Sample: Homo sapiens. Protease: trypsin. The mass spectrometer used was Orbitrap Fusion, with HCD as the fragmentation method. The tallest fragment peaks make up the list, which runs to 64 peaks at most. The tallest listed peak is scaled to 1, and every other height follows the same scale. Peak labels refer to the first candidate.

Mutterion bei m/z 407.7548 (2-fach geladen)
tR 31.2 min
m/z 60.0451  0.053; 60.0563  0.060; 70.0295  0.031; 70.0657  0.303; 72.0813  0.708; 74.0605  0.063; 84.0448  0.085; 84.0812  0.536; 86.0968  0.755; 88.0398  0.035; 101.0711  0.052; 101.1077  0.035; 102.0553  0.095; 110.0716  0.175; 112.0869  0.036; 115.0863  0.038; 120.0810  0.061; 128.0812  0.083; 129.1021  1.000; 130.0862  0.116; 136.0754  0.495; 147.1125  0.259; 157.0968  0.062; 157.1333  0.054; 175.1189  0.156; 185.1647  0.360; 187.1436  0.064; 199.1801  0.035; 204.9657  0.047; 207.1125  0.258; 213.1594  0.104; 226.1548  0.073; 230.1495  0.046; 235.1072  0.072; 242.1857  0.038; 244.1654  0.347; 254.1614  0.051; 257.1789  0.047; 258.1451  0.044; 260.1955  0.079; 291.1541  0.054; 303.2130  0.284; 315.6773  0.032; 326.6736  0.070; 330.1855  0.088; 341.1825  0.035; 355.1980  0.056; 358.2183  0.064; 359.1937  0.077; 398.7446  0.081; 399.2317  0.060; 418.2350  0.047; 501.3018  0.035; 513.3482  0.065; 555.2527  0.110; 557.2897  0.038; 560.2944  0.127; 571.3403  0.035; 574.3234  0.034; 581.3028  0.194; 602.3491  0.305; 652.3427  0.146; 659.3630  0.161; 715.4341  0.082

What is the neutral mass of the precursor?
Subtract 1.00728 from the m/z and multiply the result by 2: 813.495 Da.

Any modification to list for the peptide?
No modification to report.

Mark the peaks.
147.1125 -> y1 +K; 244.1654 -> y2 +P; 501.3018 -> y4 +KE; 602.3491 -> y5 +T; 715.4341 -> y6 +L; 358.2183 -> y6(2+); 213.1594 -> b2 +VL; 571.3403 -> b5 +TKE; 129.1021 -> y1-H2O; 130.0862 -> y1-NH3; 226.1548 -> y2-H2O; 355.1980 -> y3-H2O; 185.1647 -> a2; 398.7446 -> precursor-H2O(2+); 341.1825 -> int. TKE-H2O; 359.1937 -> int. TKE; 70.0657 -> Imm-P; 72.0813 -> Imm-V; 74.0605 -> Imm-T; 84.0448 -> Imm-E-H2O; 84.0812 -> Imm-K-NH3; 86.0968 -> Imm-L/I; 101.1077 -> Imm-K; 102.0553 -> Imm-E

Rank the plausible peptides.
VLTKEPK
ID confidence: 99%

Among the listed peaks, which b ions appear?
b2 and b5.